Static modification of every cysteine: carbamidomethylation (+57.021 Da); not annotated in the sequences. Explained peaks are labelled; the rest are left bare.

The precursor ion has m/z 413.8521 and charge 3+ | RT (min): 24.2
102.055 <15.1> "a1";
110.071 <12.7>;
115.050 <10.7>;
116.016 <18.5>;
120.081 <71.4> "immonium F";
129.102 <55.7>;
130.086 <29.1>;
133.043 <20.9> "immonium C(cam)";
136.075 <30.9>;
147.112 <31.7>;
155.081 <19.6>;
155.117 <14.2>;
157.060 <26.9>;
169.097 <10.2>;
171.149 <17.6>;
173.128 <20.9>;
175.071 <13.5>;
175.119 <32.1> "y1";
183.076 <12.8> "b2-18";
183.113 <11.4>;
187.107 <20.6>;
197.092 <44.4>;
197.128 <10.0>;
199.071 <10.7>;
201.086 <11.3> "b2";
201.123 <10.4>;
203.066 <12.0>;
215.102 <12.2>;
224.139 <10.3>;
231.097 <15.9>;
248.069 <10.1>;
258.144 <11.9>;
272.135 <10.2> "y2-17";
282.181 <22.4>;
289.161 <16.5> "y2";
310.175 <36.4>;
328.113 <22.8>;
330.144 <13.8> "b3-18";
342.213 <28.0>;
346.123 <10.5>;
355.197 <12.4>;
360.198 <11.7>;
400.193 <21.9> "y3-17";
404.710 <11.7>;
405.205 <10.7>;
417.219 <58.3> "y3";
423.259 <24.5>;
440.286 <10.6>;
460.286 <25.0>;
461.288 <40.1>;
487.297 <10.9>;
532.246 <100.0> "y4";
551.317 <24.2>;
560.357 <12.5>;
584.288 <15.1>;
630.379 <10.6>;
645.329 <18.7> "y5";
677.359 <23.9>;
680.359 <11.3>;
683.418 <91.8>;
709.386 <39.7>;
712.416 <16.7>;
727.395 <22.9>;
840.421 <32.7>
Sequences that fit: {"EAFSCIDQNR": "99%"}
Intensity explained: 27%; Bonds covered: 6 of 9; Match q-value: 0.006; Organism: Homo sapiens; Precursor neutral mass: 1238.534 Da

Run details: The sample under study is from Homo sapiens. Proteolysis: trypsin. Run on Q Exactive, fragmented with HCD.